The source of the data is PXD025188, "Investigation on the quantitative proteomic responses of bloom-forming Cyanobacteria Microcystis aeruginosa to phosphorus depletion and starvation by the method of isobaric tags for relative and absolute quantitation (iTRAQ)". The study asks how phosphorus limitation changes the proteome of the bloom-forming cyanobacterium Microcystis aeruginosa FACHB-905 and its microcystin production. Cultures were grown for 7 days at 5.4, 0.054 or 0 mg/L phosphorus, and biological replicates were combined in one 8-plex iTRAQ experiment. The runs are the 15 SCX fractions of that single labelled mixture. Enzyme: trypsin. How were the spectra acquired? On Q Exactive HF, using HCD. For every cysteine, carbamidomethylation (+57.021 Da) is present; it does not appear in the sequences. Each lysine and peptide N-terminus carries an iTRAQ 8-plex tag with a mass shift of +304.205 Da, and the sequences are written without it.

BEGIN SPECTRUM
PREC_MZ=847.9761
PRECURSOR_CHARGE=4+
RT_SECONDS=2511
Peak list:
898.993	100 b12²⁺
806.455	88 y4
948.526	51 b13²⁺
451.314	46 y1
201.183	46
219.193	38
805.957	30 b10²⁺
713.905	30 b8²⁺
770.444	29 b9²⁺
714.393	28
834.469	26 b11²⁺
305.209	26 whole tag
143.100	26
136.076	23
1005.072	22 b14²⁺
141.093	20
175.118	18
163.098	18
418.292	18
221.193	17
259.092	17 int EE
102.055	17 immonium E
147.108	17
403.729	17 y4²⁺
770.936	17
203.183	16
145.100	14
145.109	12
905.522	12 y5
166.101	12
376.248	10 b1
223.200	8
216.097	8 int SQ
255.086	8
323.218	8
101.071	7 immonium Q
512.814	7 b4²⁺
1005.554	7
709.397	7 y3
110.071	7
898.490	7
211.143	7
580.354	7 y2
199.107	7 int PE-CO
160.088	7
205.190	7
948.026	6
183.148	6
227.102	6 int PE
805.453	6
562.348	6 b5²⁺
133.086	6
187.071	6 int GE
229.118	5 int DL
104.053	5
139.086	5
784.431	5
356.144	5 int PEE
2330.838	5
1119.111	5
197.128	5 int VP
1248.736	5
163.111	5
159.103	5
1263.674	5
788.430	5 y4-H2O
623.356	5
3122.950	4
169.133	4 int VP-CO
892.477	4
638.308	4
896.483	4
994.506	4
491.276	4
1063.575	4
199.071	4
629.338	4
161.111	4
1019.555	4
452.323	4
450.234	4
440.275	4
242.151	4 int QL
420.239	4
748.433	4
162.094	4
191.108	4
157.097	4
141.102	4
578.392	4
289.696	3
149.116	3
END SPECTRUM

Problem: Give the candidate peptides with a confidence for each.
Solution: ATKDVTSDLAGEVLFSQLVPEEK (0.99)

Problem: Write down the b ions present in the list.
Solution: b1, b4, b5, b8, b9, b10, b11, b12, b13 and b14.

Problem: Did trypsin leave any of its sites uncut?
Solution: 1, C-terminal to K3.

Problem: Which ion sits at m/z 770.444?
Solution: m/z 770.444 is b9²⁺: the first 9 residues (ATKDVTSDL), charge 2+.